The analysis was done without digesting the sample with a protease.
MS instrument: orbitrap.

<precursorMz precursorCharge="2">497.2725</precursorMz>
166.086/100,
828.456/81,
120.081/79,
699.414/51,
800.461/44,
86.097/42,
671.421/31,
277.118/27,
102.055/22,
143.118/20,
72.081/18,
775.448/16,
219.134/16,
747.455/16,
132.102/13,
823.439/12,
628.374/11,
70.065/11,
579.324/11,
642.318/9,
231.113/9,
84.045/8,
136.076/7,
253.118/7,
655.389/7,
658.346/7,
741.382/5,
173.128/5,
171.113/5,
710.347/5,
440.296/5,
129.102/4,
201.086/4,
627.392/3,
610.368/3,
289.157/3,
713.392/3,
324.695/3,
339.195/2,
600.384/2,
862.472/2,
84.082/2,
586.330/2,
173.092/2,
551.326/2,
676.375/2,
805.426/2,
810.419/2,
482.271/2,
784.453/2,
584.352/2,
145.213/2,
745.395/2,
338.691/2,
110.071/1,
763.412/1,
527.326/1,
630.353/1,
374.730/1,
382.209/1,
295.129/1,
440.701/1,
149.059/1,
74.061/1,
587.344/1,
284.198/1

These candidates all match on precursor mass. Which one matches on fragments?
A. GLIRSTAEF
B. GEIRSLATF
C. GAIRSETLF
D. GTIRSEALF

GLIRSTAEF (A).

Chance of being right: 99%
Fragment ions:
* 166.086 = y1
* 828.456 = b8
* 120.081 = imm(F)
* 699.414 = b7
* 800.461 = a8
* 86.097 = imm(L/I)
* 671.421 = a7
* 277.118 = y2-H2O
* 102.055 = imm(E)
* 143.118 = a2
* 628.374 = b6
* 84.045 = imm(E-H2O)
* 171.113 = b2
* 710.347 = y6
* 440.296 = b4
* 201.086 = internal-AE
* 610.368 = b6-H2O
* 600.384 = a6
* 173.092 = internal-TA
* 805.426 = y7-H2O
* 527.326 = b5
* 295.129 = y2
* 74.061 = imm(T)
* 284.198 = b3